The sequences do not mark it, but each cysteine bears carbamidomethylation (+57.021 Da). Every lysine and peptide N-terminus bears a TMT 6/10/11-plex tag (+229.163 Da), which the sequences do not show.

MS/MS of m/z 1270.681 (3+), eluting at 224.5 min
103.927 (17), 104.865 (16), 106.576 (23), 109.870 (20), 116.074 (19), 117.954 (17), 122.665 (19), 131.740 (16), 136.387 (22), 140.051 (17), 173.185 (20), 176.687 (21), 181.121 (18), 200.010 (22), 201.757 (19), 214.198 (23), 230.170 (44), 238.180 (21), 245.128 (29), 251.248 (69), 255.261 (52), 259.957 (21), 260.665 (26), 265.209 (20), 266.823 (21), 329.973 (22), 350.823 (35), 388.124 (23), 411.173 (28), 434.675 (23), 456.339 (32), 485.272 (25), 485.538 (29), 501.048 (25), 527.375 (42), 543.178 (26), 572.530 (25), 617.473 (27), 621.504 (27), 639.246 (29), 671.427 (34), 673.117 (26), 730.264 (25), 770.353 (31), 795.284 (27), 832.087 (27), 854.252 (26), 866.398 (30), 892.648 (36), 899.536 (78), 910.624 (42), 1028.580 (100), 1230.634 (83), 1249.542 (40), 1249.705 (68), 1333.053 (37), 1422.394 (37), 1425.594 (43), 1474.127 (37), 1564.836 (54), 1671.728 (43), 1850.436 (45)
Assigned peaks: 230.17 whole tag, 456.34 b2, 527.38 b3, 671.43 b5, 899.54 b7, 1028.58 b8, 1230.63 b10, 1249.71 y7, 1564.84 y10
Peptide: LLASGLDESDQTAVDQFLLSLDGTENKDK, good
Elemental formula: C157[13C]12H276N37[15N]3O58
Bonds covered: 8 of 28
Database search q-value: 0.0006
Neutral mass: 3809.021 Da
Order taken from the database: L1-L2, S4-G5, L6-D7, S9-D10, Q11-L19, S20-D22, G23-K29

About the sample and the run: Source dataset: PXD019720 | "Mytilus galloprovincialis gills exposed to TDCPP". Derived from Mytilus galloprovincialis. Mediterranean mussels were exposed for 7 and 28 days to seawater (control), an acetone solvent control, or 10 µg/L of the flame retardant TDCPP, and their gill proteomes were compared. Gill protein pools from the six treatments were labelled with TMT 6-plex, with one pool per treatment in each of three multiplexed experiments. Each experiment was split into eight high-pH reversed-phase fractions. Sample details: run type: fraction series; material: gills; mixed conditions: control, solvent control (acetone) and TDCPP 10 µg/L at 7 and 28 days; extract: high pH reversed-phase peptide fraction; fraction: fraction 6. Proteins were digested with trypsin. The measurements were made on LTQ Orbitrap Elite.